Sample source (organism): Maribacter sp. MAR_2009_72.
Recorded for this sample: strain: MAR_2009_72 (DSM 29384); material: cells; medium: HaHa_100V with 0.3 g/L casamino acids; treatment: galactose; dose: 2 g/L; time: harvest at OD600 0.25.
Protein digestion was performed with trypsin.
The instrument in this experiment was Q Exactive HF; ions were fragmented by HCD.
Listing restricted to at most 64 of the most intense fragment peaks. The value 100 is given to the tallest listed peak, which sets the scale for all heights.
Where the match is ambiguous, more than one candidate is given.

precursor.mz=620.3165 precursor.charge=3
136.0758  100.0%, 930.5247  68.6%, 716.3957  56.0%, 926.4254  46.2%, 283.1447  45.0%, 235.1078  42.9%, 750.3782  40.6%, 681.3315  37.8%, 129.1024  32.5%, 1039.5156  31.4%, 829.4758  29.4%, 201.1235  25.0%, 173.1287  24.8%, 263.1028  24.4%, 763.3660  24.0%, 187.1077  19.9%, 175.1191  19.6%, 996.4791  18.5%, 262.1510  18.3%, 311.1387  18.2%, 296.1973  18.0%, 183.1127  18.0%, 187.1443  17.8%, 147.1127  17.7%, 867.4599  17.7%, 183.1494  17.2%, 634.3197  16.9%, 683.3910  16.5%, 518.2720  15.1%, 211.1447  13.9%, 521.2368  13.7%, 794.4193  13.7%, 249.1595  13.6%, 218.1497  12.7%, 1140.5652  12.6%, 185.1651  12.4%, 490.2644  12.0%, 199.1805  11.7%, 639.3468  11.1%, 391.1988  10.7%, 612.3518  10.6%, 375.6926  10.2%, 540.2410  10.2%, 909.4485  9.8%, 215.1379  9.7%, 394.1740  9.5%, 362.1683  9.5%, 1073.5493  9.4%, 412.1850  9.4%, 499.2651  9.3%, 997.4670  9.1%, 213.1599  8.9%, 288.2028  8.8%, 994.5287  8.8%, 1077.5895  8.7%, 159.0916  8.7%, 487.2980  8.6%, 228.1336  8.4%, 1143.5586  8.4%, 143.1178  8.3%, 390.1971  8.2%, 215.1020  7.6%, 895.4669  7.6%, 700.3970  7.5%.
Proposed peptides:
1. QVYVPIYSDIYNQTR - 0.99
Chemical formula: C85H127N21O26 | Share of listed intensity explained: 21% | Bond coverage: 10 of 14 | Neutral mass: 1857.928 Da
Labelled peaks:
136.0758  100.0% Y immonium, 930.5247  68.6% unknown, 716.3957  56.0% unknown, 926.4254  46.2% unknown, 283.1447  45.0% unknown, 235.1078  42.9% unknown, 750.3782  40.6% unknown, 681.3315  37.8% y5+, 129.1024  32.5% unknown, 1039.5156  31.4% unknown, 829.4758  29.4% unknown, 201.1235  25.0% unknown, 173.1287  24.8% unknown, 263.1028  24.4% unknown, 763.3660  24.0% unknown, 187.1077  19.9% unknown, 175.1191  19.6% y1+, 996.4791  18.5% y8+, 262.1510  18.3% unknown, 311.1387  18.2% unknown, 296.1973  18.0% unknown, 183.1127  18.0% unknown, 187.1443  17.8% unknown, 147.1127  17.7% unknown, 867.4599  17.7% unknown, 183.1494  17.2% unknown, 634.3197  16.9% unknown, 683.3910  16.5% unknown, 518.2720  15.1% y4+, 211.1447  13.9% unknown, 521.2368  13.7% unknown, 794.4193  13.7% y6+, 249.1595  13.6% unknown, 218.1497  12.7% unknown, 1140.5652  12.6% unknown, 185.1651  12.4% unknown, 490.2644  12.0% b4+, 199.1805  11.7% unknown, 639.3468  11.1% unknown, 391.1988  10.7% b3+, 612.3518  10.6% unknown, 375.6926  10.2% unknown, 540.2410  10.2% unknown, 909.4485  9.8% y7+, 215.1379  9.7% unknown, 394.1740  9.5% unknown, 362.1683  9.5% unknown, 1073.5493  9.4% unknown, 412.1850  9.4% unknown, 499.2651  9.3% unknown, 997.4670  9.1% unknown, 213.1599  8.9% unknown, 288.2028  8.8% unknown, 994.5287  8.8% unknown, 1077.5895  8.7% unknown, 159.0916  8.7% unknown, 487.2980  8.6% unknown, 228.1336  8.4% b2+, 1143.5586  8.4% unknown, 143.1178  8.3% unknown, 390.1971  8.2% unknown, 215.1020  7.6% unknown, 895.4669  7.6% unknown, 700.3970  7.5% b6+.